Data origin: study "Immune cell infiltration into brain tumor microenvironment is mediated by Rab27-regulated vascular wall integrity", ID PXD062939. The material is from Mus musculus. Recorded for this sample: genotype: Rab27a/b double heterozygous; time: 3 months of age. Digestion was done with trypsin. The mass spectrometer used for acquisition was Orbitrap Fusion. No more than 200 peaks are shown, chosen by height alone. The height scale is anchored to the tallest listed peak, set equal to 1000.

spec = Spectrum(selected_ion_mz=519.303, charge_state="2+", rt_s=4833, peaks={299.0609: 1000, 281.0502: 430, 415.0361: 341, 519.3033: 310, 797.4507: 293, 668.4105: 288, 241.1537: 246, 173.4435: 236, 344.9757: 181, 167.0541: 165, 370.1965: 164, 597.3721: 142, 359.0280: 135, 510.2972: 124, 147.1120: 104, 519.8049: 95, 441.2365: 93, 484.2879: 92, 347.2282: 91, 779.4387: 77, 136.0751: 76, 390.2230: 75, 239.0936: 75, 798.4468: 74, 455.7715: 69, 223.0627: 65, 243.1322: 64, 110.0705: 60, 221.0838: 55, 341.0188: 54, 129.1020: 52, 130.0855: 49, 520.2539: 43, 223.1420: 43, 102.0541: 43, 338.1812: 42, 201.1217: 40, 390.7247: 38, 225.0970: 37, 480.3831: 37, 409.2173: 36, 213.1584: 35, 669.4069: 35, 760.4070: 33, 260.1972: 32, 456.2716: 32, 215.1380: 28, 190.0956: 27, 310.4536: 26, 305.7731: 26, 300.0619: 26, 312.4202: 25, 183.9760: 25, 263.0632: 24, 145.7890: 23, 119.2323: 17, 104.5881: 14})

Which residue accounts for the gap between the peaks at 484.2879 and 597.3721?
For a gap of 113.0842, the match is leucine or isoleucine (L/I), with residue mass 113.0841.

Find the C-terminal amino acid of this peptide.
K = lysine.

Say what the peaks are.
147.1120  y1
260.1972  y2
347.2282  y3
484.2879  y4
597.3721  y5
668.4105  y6
797.4507  y7
455.7715  y8++
241.1537  b2
370.1965  b3
441.2365  b4
129.1020  y1-H2O
130.0855  y1-NH3
779.4387  y7-H2O
390.2230  y7-H2O++
223.1420  b2-H2O
760.4070  b7-H2O
213.1584  a2
510.2972  parent-H2O++
519.3033  parent++
338.1812  int LHS
409.2173  int ALHS
102.0541  imm(E)
110.0705  imm(H)
390.7247  y7-H2O++ isotope
456.2716  y8++ isotope
519.8049  parent++ isotope
798.4468  y7 isotope

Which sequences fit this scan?
[Formyl]-VLEALHSIK (confidence 85%); alternatively none of these (confidence 15%)